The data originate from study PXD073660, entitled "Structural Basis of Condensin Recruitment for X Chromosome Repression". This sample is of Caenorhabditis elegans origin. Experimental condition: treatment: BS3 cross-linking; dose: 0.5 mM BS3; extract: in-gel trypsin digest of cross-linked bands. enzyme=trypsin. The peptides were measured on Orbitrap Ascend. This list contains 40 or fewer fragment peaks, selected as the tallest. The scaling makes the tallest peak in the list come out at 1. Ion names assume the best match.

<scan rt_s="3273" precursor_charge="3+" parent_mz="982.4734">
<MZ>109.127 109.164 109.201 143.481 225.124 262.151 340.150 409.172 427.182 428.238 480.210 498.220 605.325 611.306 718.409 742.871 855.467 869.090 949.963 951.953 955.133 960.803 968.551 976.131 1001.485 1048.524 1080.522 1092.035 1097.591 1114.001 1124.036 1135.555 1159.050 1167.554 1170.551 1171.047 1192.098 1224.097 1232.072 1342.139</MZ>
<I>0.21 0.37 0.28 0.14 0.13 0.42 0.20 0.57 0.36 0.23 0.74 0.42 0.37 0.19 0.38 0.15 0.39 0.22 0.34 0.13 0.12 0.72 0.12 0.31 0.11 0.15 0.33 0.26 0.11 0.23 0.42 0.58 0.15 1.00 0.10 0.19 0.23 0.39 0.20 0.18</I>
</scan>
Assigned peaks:
ion	m/z
b2-NH3	225.124
y2	262.151
b3-NH3	340.150
b4-NH3	427.182
y7 2+	428.238
b5-NH3	498.220
y5	605.325
b6-NH3	611.306
y6	718.409
y13 2+	742.871
y7	855.467
y8	968.551
y9	1097.591
b22 2+	1171.047
Best match: QIDSALSSGTVMRDSNGEEIHLTLESR
Certainty: 90%
Calculated mass: 2944.4196 Da; Matched intensity: 30%; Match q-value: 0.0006; Source protein: Condensin complex subunit dpy-26 (dpy-26, G5EGE9); Residues: 121-147; Order taken from the database: Q1-D14, S15-E18, T23-E25, S26-R27